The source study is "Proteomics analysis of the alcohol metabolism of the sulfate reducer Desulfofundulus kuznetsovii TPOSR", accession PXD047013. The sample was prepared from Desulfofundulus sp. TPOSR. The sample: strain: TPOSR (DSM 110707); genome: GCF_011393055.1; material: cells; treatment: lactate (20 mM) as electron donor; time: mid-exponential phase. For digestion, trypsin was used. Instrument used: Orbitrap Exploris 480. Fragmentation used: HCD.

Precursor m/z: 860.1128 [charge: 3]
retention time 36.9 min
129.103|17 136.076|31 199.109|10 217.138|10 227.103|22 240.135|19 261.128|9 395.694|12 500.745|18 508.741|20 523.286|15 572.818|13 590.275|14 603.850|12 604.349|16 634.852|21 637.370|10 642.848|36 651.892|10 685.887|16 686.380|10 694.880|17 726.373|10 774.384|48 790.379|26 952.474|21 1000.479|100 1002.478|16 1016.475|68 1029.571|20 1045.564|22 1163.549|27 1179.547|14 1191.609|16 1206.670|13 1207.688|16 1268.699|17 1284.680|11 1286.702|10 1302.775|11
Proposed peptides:
1. M[+15.9949]LLEKTIAEVGTLYPEPMAEAQK (leaning)
2. MLLEKTIAEVGTLYPEPM[+15.9949]AEAQK (doubtful)
The fragments leave the site open.
Protein: Nicotinate-nucleotide--dimethylbenzimidazole phosphoribosyltransferase (cobT, A0A1M6EZJ1); Neutral mass: 2577.317 Da
Peak identities, assuming the first: 129.103: y1-H2O+ | 136.076: immonium Y | 199.109: int PE-CO | 227.103: int PE | 261.128: b2+ | 500.745: y9++ | 523.286: b9++ | 572.818: b10++ | 642.848: b12-H2O++ | 774.384: y7+ | 1000.479: y9+ | 1045.564: b9+ | 1163.549: y10+